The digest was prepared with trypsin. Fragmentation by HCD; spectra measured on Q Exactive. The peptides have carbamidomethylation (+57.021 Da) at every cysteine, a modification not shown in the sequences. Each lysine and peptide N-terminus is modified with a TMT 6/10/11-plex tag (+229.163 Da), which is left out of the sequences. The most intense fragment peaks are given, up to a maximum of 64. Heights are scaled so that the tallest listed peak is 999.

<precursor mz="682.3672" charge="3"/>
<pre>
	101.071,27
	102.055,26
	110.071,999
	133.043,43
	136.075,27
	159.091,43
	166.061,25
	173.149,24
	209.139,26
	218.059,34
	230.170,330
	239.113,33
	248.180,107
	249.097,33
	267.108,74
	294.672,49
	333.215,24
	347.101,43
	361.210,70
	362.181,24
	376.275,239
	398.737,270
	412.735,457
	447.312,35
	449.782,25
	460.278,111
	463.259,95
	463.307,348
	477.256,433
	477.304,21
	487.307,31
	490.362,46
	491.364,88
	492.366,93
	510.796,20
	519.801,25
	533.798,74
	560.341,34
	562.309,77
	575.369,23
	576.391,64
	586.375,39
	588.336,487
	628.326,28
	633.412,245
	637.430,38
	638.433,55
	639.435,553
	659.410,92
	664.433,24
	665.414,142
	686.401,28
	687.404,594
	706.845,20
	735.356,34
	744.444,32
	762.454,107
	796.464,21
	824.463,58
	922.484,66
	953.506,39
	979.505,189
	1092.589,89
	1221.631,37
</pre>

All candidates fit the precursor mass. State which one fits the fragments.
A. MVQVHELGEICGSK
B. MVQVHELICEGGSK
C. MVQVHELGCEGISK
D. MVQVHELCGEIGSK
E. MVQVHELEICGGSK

C (MVQVHELGCEGISK).

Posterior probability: 99%
Annotation: {"110.071": "immonium H", "687.404": "b4", "588.336": "b3", "412.735": "b5(2+)", "477.256": "b6(2+)", "463.307": "y2", "230.170": "whole tag", "633.412": "y4", "376.275": "y1", "979.505": "y7", "460.278": "b2", "762.454": "y5", "659.410": "a4", "1092.589": "y8", "562.309": "b8(2+)", "267.108": "HE internal", "533.798": "b7(2+)", "361.210": "b1", "922.484": "y6", "576.391": "y3", "824.463": "b5", "347.101": "GCE internal", "133.043": "immonium C(cam)", "953.506": "b6", "1221.631": "y9", "218.059": "GC internal", "735.356": "b11(2+)", "560.341": "a3", "249.097": "HE-H2O internal", "239.113": "HE-CO internal", "744.444": "y5-H2O", "101.071": "immonium Q", "102.055": "immonium E", "333.215": "a1", "796.464": "a5", "706.845": "b10(2+)"}